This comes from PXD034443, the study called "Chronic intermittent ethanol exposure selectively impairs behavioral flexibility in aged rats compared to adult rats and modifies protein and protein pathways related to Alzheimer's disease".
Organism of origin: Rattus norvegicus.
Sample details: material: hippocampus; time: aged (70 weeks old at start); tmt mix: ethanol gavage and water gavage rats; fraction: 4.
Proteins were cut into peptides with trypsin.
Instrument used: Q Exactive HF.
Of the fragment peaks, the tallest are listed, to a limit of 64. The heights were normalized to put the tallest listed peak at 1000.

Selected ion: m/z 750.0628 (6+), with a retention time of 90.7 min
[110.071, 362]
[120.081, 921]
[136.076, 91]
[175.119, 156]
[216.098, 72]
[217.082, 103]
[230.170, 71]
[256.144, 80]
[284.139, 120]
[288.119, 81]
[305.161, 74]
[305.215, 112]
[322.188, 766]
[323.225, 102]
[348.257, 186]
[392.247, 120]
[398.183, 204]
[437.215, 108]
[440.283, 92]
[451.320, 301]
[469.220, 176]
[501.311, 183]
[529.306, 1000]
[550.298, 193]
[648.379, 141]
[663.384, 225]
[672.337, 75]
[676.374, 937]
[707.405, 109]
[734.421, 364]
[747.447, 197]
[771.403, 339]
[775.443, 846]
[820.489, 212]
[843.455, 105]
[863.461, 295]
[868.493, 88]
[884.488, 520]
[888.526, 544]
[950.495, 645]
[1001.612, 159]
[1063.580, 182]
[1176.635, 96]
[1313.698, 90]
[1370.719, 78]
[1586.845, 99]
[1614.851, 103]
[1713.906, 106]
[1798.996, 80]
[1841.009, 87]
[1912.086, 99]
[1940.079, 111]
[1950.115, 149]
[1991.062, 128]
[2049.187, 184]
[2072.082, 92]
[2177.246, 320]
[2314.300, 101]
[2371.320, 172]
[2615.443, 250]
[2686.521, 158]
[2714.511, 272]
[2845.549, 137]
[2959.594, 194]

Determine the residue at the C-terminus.
Arginine [R].

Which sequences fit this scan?
[TMTpro]-SHFVLIAGEPLREPVVQHGPFVMNTNEEISEAILDFR
Chance of being right: 99%

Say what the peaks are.
  110.07 H immonium
  120.08 F immonium
  175.12 y1
  216.10 int. NT
  217.08 int. SE
  288.12 int. SEA
  305.16 y2-NH3
  305.22 whole tag
  322.19 y2
  392.25 b1
  437.22 y3
  501.31 b6++
  529.31 b2
  550.30 y4
  648.38 a3
  663.38 y5
  676.37 b3
  734.42 y6
  747.45 a4
  775.44 b4
  863.46 y7
  868.49 b13-H2O++
  888.53 b5
  950.50 y8
  1001.61 b6
  1063.58 y9
  1950.12 b15
  2049.19 b16
  2177.25 b17
  2314.30 b18
  2371.32 b19
  2615.44 b21
  2686.52 a22
  2714.51 b22
  2845.55 b23
  2959.59 b24

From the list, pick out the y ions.
y1, y2, y3, y4, y5, y6, y7, y8 and y9.

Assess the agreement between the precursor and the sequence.
Taking 750.0628 as the calculated m/z, the error equals 0.0 ppm.

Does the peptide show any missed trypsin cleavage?
1 missed, following R12.